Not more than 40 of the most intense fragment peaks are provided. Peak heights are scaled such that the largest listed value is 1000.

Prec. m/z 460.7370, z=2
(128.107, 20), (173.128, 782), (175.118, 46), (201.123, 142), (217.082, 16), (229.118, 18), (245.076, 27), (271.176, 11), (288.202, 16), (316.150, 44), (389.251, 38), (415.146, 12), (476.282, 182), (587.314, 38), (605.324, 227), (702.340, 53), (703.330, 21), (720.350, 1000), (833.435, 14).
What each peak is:
- y1, 175.118
- y2, 288.202
- y3, 389.251
- y4, 476.282
- y5, 605.324
- y6, 720.350
- y7, 833.435
- b2, 201.123
- b3, 316.150
- y2-NH3, 271.176
- y5-H2O, 587.314
- y6-H2O, 702.340
- y6-NH3, 703.330
- a2, 173.128
- internal ES, 217.082
- internal LD, 229.118
- internal DE, 245.076
First choice: SLDESTLR
Match probability: 99%
Other possibilities: none in contention
Molecular formula: C37H65N11O16
Mass error: -1.8 ppm
Measured neutral mass: 919.459 Da
Order taken from the database: none

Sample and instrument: Sample from Homo sapiens. The peptides come from proteins digested with trypsin. Fragmentation was done with HCD.